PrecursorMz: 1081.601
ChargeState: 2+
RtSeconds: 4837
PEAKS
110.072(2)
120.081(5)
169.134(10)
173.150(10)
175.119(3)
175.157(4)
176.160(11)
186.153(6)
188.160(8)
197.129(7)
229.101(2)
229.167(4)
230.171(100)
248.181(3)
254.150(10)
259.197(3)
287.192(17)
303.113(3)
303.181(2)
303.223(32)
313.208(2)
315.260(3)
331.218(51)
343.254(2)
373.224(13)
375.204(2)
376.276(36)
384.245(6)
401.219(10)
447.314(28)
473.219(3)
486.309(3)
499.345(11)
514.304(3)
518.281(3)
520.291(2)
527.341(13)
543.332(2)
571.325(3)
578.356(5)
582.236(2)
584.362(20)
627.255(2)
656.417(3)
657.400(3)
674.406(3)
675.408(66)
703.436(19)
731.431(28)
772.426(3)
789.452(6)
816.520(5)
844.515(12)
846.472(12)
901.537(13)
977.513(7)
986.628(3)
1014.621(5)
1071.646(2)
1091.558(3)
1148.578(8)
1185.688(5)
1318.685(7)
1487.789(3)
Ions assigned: 120.08: Imm-F, 169.13: internal-PV-CO, 197.13: internal-PV, 229.10: internal-PM, 230.17: tag ion, 254.15: internal-PVG, 303.11: internal-GNM, 303.22: a1, 331.22: b1, 375.20: internal-GFIG, 376.28: y1, 401.22: internal-PVGF, 447.31: y2, 499.35: a3, 514.30: internal-PVGFI, 527.34: b3, 571.33: internal-PVGFIG, 578.36: y3, 584.36: b4, 657.40: y4-H2O, 675.41: y4, 703.44: a5, 731.43: b5, 772.43: y5-NH3, 789.45: y5, 816.52: a6, 844.52: b6, 846.47: y6, 901.54: b7, 977.51: y7, 986.63: a8, 1014.62: b8, 1071.65: b9, 1091.56: y8, 1148.58: y9, 1185.69: b10, 1318.69: y11, 1487.79: b13
Sequences that fit:
#1 (+229.16)-TPVGFIGLGNMGNPMAK(+229.16), 99%
Modifications: a TMT 6/10/11-plex tag on the N-terminus and a TMT 6/10/11-plex tag on K17
Share of listed intensity explained: 82%
Bond coverage: 15 of 16
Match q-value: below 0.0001
Taxon: Mus musculus
Observed mass: 2161.187 Da

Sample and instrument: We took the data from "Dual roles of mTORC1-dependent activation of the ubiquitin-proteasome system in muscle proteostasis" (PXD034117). This one is from Mus musculus. The sample: material: skeletal muscle. Digestion protease: trypsin. The peptides were measured on Q Exactive HF.